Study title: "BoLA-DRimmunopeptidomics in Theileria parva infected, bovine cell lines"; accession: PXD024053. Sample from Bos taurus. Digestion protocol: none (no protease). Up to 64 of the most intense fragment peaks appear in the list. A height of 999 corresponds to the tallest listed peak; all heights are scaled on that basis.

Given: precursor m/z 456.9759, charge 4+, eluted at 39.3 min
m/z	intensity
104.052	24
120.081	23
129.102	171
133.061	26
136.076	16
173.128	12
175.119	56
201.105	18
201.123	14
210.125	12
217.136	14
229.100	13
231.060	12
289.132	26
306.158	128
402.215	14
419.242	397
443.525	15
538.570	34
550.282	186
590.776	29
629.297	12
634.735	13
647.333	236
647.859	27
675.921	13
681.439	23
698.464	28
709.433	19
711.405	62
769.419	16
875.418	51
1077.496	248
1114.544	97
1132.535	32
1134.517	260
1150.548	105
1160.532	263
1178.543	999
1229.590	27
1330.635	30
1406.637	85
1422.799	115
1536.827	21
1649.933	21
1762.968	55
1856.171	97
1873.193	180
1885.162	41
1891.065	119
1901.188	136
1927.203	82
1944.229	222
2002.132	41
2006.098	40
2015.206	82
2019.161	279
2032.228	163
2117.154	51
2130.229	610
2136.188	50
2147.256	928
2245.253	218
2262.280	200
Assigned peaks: 104.05 [immonium M] | 175.12 [y(1)] | 210.13 [y(3)^2] | 289.13 [y(2)-NH3] | 306.16 [y(2)] | 402.22 [y(3)-NH3] | 419.24 [y(3)] | 550.28 [y(4)] | 629.30 [b(11)-H2O^2] | 647.33 [y(5)] | 875.42 [b(7)] | 1077.50 [b(9)] | 1114.54 [b(10)-CH4SO] | 1150.55 [a(10)] | 1160.53 [b(10)-H2O] | 1178.54 [b(10)] | 1406.64 [b(12)]
Best hit: KPM[+15.9949]SQMRMATPMLMR [low] or KPMSQM[+15.9949]RMATPMLMR [very low]
Measured neutral mass: 1823.874 Da